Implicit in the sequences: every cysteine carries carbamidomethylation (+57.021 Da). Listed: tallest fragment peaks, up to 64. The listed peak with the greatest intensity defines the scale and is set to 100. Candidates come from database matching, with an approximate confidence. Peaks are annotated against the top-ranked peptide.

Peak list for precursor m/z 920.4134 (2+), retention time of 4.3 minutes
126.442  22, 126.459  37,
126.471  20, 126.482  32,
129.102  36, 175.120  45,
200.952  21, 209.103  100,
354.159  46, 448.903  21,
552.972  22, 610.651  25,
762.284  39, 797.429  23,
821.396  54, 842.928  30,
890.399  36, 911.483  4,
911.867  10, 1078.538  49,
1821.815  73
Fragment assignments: [(175.120, "y1"), (209.103, "b2"), (354.159, "b3-H2O"), (762.284, "b6"), (821.396, "y7"), (1078.538, "y9")]
Rank 1: HAYCTETRPYNQGSR
Reliability: good
Chemical formula: C76H114N26O26S
Precursor error: +0.2 ppm
Backbone bonds with an ion: 4 of 14

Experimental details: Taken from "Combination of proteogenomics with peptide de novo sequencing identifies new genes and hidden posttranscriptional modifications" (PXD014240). Taxonomy: Sordaria macrospora. Digestion was done with trypsin.